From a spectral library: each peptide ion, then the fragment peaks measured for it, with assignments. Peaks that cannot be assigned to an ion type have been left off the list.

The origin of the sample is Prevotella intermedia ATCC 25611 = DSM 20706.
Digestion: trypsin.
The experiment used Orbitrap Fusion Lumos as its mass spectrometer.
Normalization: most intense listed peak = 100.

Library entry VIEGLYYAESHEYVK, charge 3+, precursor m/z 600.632
110.071;9 "immonium H" / 129.102;29 "y1-H2O" / 130.086;11 "y1-NH3" / 136.075;57 "immonium Y" / 143.118;4 "internal GL-CO" / 147.113;21 "y1" / 169.061;4 "internal EG-H2O" / 171.113;3 "internal GL" /
185.165;100 "a2" / 187.071;19 "internal EG" / 213.160;28 "b2" / 215.139;10 "internal IE-CO" / 235.107;7 "internal YA" / 243.134;8 "internal IE" / 246.181;8 "y2" / 282.145;6 "internal IEG-H2O" /
299.139;15 "internal YY-CO" / 300.155;26 "internal IEG" / 327.134;4 "internal YY" / 334.176;6 "internal GLY" / 409.244;8 "y3" / 463.218;4 "internal EGLY" / 481.731;5 "y8²⁺" / 538.287;8 "y4" /
563.264;13 "y9²⁺" / 644.796;11 "y10²⁺" / 675.346;9 "y5" / 701.338;4 "y11²⁺" / 729.847;7 "y12²⁺" / 762.377;19 "y6" / 785.364;5 "y13-H2O²⁺" / 794.369;7 "y13²⁺" /
794.871;9 "y13²⁺ 13C" / 891.420;22 "y7" / 962.456;51 "y8" / 1125.519;45 "y9" / 1288.582;24 "y10"
Est. probability: 0.99

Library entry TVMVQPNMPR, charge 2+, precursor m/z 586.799
101.071;9 "immonium Q" / 104.053;15 "immonium M" / 173.128;86 "a2" / 175.119;25 "y1" / 200.140;6 "internal VQ-CO" / 201.123;84 "b2" / 203.121;20 "internal VM-CO" / 226.120;6 "internal QP" /
228.134;12 "internal VQ" / 231.116;20 "internal VM" / 272.172;11 "y2" / 332.164;25 "b3" / 359.174;11 "internal MVQ" / 431.234;6 "b4" / 597.279;9 "y5-NH3" / 614.309;100 "y5" /
725.345;17 "y6-NH3" / 742.369;49 "y6" / 841.437;47 "y7" / 883.418;30 "b8-H2O" / 955.454;7 "y8-NH3" / 972.478;76 "y8"
Est. probability: 0.99